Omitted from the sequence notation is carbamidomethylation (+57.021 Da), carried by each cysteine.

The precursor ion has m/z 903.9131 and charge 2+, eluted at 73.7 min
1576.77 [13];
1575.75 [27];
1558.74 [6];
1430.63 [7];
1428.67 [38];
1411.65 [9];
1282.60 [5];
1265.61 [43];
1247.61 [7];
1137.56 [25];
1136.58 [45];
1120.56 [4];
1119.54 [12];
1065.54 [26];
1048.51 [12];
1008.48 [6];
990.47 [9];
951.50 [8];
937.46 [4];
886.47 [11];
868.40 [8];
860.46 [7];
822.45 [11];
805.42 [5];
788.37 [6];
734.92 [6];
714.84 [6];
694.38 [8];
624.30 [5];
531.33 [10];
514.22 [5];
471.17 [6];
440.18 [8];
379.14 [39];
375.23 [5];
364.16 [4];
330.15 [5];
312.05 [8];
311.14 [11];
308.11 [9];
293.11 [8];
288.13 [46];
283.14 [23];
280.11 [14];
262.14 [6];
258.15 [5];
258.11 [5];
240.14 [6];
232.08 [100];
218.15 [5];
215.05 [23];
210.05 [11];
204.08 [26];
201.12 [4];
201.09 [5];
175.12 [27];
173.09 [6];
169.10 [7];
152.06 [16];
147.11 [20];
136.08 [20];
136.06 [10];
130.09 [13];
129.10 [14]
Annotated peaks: 147.11 y1 +K; 262.14 y2 +D; 375.23 y3 +L; 531.33 y4 +R; 694.38 y5 +Y; 822.45 y6 +Q; 951.50 y7 +E; 1065.54 y8 +N; 1136.58 y9 +A; 1265.61 y10 +E; 1428.67 y11 +Y; 714.84 y11++; 1575.75 y12 +F; 788.37 y12++; 868.40 y13++ +C; 232.08 b2 +AC; 379.14 b3 +F; 129.10 y1-H2O; 130.09 y1-NH3; 805.42 y6-NH3; 1048.51 y8-NH3; 1119.54 y9-NH3; 1247.61 y10-H2O; 624.30 y10-H2O++; 1411.65 y11-NH3; 1558.74 y12-NH3; 204.08 a2; 173.09 internal EA-CO; 201.09 internal EA; 258.11 internal EQ; 280.11 internal CF-CO; 283.14 internal FY-CO; 293.11 internal YE; 308.11 internal CF; 311.14 internal FY; 440.18 internal FYE; 471.17 internal CFY; 136.08 imm. Y
Top hit: ACFYEANEQYRLDK
Match confidence: 99%
Modifications: only the fixed ones
Calculated monoisotopic mass: 1805.8043 Da
Precursor mass error: +4.1 ppm
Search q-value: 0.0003
Precursor neutral mass: 1805.812 Da
Order taken from the database: none

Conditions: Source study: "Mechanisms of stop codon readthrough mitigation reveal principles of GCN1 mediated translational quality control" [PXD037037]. Species in the dataset: Caenorhabditis elegans and Homo sapiens. Proteolysis was carried out with trypsin. Instrument = Q Exactive HF; fragmentation = HCD.